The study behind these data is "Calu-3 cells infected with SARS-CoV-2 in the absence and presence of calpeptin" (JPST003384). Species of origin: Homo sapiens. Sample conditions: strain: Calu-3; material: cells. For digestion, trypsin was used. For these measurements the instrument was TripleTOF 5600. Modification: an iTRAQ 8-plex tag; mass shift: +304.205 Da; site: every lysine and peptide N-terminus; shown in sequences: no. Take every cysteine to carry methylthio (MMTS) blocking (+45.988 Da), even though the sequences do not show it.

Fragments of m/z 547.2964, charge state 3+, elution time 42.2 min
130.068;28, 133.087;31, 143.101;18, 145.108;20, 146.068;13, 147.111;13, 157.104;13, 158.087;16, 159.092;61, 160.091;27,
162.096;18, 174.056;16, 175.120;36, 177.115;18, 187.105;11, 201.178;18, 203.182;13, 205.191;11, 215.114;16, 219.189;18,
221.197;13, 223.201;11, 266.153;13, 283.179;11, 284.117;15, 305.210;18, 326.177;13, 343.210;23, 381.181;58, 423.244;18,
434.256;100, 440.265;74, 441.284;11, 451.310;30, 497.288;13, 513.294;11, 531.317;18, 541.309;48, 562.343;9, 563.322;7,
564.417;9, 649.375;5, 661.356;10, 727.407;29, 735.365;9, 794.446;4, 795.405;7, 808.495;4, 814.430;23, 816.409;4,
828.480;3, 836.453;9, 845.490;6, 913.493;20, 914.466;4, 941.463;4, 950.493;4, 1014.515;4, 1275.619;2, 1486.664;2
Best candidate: EPPADVWTPPAR, probability 0.99
Precursor error: +0.1 ppm
Share of listed intensity explained: 46%
Bond coverage: 8 of 11
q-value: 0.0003
Protein: E3 ubiquitin/ISG15 ligase TRIM25 (TRIM25, Q14258)
Residues: 84-95
Species: Homo sapiens
Measured neutral mass: 1638.867 Da
Peak assignments:
* 159.09 = imm(W)
* 175.12 = y1
* 266.15 = internal PPA
* 326.18 = y3-NH3
* 343.21 = y3
* 381.18 = internal PPAD
* 434.26 = b1
* 440.27 = y4
* 513.29 = b2-H2O
* 531.32 = b2
* 541.31 = y5
* 814.43 = b5
* 913.49 = b6